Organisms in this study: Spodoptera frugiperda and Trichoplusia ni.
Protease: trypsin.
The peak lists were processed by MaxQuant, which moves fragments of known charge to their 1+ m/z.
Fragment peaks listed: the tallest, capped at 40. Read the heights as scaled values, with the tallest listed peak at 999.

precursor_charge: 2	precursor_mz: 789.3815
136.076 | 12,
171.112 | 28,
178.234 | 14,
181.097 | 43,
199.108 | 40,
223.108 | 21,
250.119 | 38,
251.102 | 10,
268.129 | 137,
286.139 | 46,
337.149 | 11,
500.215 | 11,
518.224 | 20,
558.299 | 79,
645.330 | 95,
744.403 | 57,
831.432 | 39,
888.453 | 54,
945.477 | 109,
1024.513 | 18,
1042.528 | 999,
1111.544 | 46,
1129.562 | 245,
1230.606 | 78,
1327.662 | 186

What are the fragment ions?
558.30 -> y6, 645.33 -> y7 +S, 744.40 -> y8 +V, 831.43 -> y9 +S, 888.45 -> y10 +G, 945.48 -> y11 +G, 1042.53 -> y12 +P, 1129.56 -> y13 +S, 1230.61 -> y14 +T, 1327.66 -> y15 +P, 251.10 -> b2 +YS, 1024.51 -> y12-H2O, 1111.54 -> y13-H2O, 518.22 -> b5-H2O, 223.11 -> a2, 171.11 -> internal PT-CO, 181.10 -> internal PT-H2O, 199.11 -> internal PT, 268.13 -> internal SPT-H2O, 286.14 -> internal SPT, 136.08 -> immonium Y

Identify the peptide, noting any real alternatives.
YSPTSPGGSVSPATGGR (high)